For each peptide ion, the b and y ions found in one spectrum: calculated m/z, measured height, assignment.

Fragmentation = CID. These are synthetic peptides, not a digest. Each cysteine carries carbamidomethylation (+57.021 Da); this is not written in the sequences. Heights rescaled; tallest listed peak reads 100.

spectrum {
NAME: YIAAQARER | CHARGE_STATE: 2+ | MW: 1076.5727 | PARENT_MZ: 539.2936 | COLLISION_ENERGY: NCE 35
# m/z Relative ion
175.119 36 y1
277.155 47 b2
304.162 16 y2
330.183 7 y5^2+
348.192 33 b3
365.701 16 y6^2+
401.220 62 y7^2+
419.229 9 b4
452.238 2 b8^2+
457.762 17 y8^2+
460.263 5 y3
531.300 100 y4
618.325 3 b6
659.358 17 y5
730.395 22 y6
774.426 17 b7
801.433 47 y7
903.468 84 b8
}

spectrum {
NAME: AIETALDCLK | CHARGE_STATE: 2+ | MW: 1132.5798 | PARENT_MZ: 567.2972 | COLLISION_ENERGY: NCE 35
# m/z Relative ion
185.128 18 b2
260.197 14 y2
314.171 17 b3
360.191 3 y6^2+
410.715 3 y7^2+
415.219 15 b4
420.228 7 y3
475.237 35 y8^2+
486.256 56 b5
531.779 15 y9^2+
535.254 79 y4
599.340 25 b6
648.339 100 y5
714.367 13 b7
719.376 34 y6
820.423 49 y7
874.398 25 b8
949.466 41 y8
987.482 24 b9
}

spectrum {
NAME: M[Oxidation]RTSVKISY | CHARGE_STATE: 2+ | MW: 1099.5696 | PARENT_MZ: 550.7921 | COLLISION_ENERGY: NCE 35
# m/z Relative ion
182.081 8 y1
269.113 27 y2
304.144 2 b2
360.197 5 b6^2+
382.197 7 y3
399.224 2 y7^2+
405.191 2 b3
416.739 100 b7^2+
460.255 38 b8^2+
477.274 1 y8^2+
492.223 6 b4
510.292 23 y4
591.292 42 b5
609.361 4 y5
719.387 54 b6
797.440 2 y7
832.471 29 b7
919.503 1 b8
}